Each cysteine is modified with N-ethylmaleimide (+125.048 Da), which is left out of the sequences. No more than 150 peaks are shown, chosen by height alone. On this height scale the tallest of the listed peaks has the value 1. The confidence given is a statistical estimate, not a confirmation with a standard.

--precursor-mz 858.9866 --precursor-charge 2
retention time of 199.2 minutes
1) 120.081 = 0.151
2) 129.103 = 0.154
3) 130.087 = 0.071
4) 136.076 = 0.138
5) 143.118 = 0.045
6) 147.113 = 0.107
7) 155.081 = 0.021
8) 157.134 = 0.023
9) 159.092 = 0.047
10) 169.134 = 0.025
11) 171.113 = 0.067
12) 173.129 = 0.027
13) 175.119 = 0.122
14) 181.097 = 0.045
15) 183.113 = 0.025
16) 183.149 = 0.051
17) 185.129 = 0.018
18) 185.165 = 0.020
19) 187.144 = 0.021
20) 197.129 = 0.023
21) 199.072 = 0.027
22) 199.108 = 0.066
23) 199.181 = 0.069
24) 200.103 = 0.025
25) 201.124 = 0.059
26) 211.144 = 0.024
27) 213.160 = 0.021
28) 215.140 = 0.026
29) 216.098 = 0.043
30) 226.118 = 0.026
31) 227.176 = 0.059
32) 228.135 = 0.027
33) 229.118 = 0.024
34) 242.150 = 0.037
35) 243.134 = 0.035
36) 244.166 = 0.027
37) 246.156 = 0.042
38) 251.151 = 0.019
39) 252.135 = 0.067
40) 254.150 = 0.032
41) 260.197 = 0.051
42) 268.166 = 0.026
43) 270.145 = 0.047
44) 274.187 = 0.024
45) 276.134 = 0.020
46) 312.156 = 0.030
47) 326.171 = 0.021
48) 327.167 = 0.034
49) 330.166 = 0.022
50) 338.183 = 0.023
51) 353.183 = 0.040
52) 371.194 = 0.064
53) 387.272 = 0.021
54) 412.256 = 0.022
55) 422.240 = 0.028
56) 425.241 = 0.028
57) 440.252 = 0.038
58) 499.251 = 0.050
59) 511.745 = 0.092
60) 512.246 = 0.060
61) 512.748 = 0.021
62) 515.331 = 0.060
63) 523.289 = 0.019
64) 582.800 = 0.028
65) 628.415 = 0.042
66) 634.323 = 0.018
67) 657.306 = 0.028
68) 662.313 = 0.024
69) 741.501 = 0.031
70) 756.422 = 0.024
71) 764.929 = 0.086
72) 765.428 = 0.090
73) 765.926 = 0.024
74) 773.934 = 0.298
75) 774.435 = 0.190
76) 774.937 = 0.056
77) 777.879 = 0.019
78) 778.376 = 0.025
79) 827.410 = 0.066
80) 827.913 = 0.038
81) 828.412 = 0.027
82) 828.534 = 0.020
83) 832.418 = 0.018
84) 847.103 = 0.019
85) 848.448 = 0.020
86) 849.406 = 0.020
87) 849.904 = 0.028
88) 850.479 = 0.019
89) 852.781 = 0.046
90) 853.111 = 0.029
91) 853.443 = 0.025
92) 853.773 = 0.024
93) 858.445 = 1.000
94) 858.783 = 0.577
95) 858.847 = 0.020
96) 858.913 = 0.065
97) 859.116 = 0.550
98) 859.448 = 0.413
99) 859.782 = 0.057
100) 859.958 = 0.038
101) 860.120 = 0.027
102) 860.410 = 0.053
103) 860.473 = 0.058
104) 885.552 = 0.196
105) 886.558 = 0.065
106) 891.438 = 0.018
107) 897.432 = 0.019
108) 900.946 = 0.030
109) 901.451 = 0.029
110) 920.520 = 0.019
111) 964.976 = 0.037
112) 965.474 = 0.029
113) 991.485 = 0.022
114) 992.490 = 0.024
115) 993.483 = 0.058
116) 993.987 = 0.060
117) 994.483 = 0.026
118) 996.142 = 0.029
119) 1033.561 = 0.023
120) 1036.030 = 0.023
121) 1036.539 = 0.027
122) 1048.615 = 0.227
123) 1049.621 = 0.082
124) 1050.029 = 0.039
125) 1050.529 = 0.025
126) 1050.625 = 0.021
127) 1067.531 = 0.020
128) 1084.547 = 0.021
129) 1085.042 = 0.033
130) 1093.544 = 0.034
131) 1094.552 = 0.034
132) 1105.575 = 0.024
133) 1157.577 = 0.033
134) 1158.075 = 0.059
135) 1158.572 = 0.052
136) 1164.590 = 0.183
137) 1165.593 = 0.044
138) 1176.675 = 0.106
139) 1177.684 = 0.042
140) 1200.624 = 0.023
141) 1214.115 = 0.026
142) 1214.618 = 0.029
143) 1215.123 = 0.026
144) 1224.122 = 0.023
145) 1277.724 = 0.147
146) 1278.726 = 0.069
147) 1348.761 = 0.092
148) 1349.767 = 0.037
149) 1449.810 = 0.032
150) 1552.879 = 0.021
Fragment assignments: [(175.119, "y(1)"), (274.187, "y(2)"), (387.272, "y(3)"), (515.331, "y(4)"), (628.415, "y(5)"), (741.501, "y(6)"), (828.534, "y(7)"), (885.552, "y(8)"), (1048.615, "y(9)"), (1176.675, "y(10)"), (1277.724, "y(11)"), (1348.761, "y(12)"), (1449.810, "y(13)"), (773.934, "y(14)(2+)"), (171.113, "b(2)"), (268.166, "b(3)"), (440.252, "b(5)"), (832.418, "b(8)"), (764.929, "y(14)-H2O(2+)"), (765.428, "y(14)-NH3(2+)"), (422.240, "b(5)-H2O"), (523.289, "b(6)-H2O"), (143.118, "a(2)"), (412.256, "a(5)"), (850.479, "parent-NH3(2+)"), (252.135, "int PTA-H2O"), (270.145, "int PTA"), (371.194, "int PTAT"), (499.251, "int PTATQ"), (662.313, "int PTATQY"), (136.076, "Imm-Y"), (765.926, "y(14)-NH3(2+) 13C"), (774.435, "y(14)(2+) 13C"), (774.937, "y(14)(2+) 13C2"), (886.558, "y(8) 13C"), (1049.621, "y(9) 13C"), (1050.625, "y(9) 13C2"), (1177.684, "y(10) 13C"), (1278.726, "y(11) 13C"), (1349.767, "y(12) 13C")]
First choice: GLPTATQYGSLIQLVR
Assignment confidence: 99%
Calculated mass: 1715.9570 Da; Bonds covered: 14 of 15; Taxon: Drosophila melanogaster; Stretches of unproven order: G1-L2

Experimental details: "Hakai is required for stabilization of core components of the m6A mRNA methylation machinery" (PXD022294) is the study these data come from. Taxon: Drosophila melanogaster. Sample conditions: strain: S2R+; material: cells; genotype: control knockdown (lacZ dsRNA). Digestion was done with trypsin. Fragmentation was carried out by HCD, with Q Exactive Plus as the instrument.